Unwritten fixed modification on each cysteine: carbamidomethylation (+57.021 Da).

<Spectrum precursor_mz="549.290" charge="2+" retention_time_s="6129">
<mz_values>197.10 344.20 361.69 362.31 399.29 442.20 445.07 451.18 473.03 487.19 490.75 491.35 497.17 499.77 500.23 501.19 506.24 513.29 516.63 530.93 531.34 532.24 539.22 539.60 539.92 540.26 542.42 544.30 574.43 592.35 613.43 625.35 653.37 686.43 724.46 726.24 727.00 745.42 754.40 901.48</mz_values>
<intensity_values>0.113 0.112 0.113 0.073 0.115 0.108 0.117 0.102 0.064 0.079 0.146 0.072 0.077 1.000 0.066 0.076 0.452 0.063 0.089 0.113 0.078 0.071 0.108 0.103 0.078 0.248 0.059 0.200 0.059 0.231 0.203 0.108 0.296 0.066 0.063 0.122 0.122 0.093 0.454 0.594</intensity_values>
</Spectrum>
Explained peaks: y4 = 506.24 | y5 +F = 653.37 | y6 +T = 754.40 | y7 +F = 901.48 | y7²⁺ = 451.18 | y8²⁺ +P = 499.77 | b2 +VP = 197.10 | b3 +F = 344.20 | b5 +TF = 592.35 | y7-H2O²⁺ = 442.20 | y8-H2O²⁺ = 490.75 | b5-H2O = 574.43 | precursor-H2O²⁺ = 540.26
Candidates:
* VPFTFPFSR | secure, 99%
Modifications: none
Molecular formula: C55H76N12O12
Monoisotopic mass: 1096.5706 Da
Protein: Uncharacterized protein (AB1Y20_005484, A0AB34J4W3)
Location: 566-574
Species: Prymnesium parvum
Observed mass: 1096.565 Da
Stretches of unproven order: P6-R9

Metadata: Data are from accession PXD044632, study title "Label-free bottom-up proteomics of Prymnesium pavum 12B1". The sample derives from Prymnesium parvum. Recorded for this sample: strain: 12B1; material: lyophilized cell pellet; extract: tryptic peptides (urea/SDS lysate). Peptides were generated by digestion with trypsin. Instrument used: Orbitrap Fusion. Fragmentation used: CID. MS2 resolution: low (0.5 m/z tolerance).